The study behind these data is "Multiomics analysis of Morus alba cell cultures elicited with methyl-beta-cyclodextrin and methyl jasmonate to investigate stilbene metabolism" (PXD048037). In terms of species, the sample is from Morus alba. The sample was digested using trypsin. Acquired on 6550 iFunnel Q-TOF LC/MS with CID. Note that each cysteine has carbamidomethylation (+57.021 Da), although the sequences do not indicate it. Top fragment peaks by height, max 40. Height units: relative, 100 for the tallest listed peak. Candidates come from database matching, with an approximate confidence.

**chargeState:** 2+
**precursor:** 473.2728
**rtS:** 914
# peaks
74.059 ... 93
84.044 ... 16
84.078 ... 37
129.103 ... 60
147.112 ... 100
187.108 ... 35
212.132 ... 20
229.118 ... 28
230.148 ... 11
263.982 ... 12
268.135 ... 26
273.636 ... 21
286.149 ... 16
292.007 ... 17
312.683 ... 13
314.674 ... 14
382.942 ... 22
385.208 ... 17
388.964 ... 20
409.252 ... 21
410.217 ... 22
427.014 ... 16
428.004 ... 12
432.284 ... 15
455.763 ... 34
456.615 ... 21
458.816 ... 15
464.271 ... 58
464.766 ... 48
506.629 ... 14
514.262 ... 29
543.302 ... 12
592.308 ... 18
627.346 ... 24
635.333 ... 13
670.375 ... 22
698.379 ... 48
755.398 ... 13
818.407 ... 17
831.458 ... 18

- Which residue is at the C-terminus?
  Lysine, K.

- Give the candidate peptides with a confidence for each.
  ERVELATK (confident, 98%)

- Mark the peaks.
  147.11 [y1], 74.06 [imm T], 129.10 [y1-H2O], 464.27 [parent-H2O^2], 464.77 [parent-NH3^2], 698.38 [b6], 514.26 [b4], 268.14 [b2-H2O], 627.35 [b5], 286.15 [b2], 84.04 [imm E-H2O], 432.28 [y4], 230.15 [y2-H2O]

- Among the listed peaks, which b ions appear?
  b2, b4, b5 and b6.

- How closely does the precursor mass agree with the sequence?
  The error is +2.1 ppm, given a calculated m/z of 473.2718.